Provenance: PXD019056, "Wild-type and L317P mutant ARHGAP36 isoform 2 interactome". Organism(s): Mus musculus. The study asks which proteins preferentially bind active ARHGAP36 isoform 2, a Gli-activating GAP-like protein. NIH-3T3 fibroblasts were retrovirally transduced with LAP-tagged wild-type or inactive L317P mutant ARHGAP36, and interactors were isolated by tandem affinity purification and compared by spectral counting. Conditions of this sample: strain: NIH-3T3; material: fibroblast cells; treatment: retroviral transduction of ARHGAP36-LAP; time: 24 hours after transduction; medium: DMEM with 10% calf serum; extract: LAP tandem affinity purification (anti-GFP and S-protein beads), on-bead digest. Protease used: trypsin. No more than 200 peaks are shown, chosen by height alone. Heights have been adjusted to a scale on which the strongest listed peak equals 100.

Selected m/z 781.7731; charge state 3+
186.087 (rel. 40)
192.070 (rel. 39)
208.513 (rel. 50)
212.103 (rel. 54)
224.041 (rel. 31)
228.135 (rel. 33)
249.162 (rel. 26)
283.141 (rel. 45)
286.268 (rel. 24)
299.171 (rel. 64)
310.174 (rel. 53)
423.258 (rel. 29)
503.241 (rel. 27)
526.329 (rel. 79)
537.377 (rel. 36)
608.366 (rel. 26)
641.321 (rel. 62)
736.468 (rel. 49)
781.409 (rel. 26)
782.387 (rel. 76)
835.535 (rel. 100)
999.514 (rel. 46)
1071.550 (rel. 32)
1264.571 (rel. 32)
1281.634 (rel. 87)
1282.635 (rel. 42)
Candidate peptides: {"NAIKVPIVINPNAYDNLAIYK": "90%"}
Monoisotopic mass: 2342.2998 Da | Error: -1.0 ppm | Share of listed intensity explained: 65% | Precursor neutral mass: 2342.297 Da | Residues whose order the peaks leave open: N1-A2, K4-V5, P6-I7, I9-N10, P11-A13, Y14-A18, Y20-K21
Peak annotations:
m/z 310.174: y2
m/z 423.258: y3
m/z 999.514: y8
m/z 1281.634: y11
m/z 641.321: y11²⁺
m/z 186.087: b2
m/z 299.171: b3
m/z 526.329: b5
m/z 736.468: b7
m/z 835.535: b8
m/z 212.103: int(NP)
m/z 228.135: int(IN)
m/z 283.141: int(PNA)
m/z 1282.635: y11 isotope